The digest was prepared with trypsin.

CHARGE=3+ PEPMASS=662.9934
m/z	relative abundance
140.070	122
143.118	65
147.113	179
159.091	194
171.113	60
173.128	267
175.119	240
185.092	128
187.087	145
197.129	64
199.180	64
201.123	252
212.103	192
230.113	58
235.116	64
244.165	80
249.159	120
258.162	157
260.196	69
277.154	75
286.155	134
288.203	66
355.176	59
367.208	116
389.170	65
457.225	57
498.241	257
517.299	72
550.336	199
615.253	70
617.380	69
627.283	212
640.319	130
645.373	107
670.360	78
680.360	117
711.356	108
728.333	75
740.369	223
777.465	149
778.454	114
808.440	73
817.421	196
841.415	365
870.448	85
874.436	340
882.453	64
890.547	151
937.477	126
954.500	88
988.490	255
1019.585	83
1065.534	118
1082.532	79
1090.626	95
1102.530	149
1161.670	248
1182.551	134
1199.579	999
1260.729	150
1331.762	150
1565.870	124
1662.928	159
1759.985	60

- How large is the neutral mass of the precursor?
  1985.958 Da, obtained as 3 × (m/z − 1.00728).

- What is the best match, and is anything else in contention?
  VWSLGSGTPNFTLEGHER [99%]

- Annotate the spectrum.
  {"1199.579": "y(10)", "841.415": "y(7)", "498.241": "y(4)", "988.490": "y(8)", "175.119": "y(1)", "740.369": "y(6)", "627.283": "y(5)", "159.091": "imm W", "258.162": "a(2)", "1102.530": "y(9)", "1182.551": "y(10)-NH3", "286.155": "b(2)", "355.176": "b(3)-H2O"}
Probably mixed in: QTPPPHAVAAELNIYVIR, charge 3, m/z 663.70; its peaks: b(2) 230.113, y(2) 288.203, y(4) 550.336, y(6) 777.465, y(7) 890.547, y(8) 1019.585, y(9) 1090.626, y(11) 1260.729, y(12) 1331.762, y(14) 1565.870, y(15) 1662.928, y(16) 1759.985